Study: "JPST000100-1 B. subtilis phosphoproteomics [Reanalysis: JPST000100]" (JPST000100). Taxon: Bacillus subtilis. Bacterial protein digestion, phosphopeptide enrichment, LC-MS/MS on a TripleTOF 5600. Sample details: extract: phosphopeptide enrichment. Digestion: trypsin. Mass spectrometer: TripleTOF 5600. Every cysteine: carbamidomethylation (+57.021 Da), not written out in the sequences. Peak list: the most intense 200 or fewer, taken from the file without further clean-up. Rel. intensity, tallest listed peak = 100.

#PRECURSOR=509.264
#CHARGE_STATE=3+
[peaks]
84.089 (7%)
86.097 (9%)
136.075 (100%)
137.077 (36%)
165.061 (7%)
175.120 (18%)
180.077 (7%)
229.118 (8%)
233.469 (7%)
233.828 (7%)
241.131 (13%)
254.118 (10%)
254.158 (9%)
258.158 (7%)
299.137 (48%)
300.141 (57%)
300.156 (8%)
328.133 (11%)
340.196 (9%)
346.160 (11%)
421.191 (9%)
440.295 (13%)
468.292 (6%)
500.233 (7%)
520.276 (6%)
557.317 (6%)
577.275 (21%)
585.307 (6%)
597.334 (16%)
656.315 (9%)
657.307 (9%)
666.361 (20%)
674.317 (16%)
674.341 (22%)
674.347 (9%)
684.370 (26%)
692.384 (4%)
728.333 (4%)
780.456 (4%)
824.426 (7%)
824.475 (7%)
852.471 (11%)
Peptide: TRPIESPAPGVMDR
Probability: 0.99
Matched intensity: 33% | Backbone bonds with an ion: 8 of 13 | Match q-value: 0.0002 | Source protein: ATP synthase subunit alpha (atpA, P37808)
Labelled peaks: y1 (175.12) | y3 (421.19) | y5 (577.28) | y6 (674.34) | b2 (258.16) | b4 (468.29) | b5 (597.33) | b6 (684.37) | b8 (852.47) | y6-H2O (656.32) | y6-NH3 (657.31) | y7-NH3 (728.33) | y8-H2O (824.43) | b2-NH3 (241.13) | b6-H2O (666.36) | imm. L/I (86.10)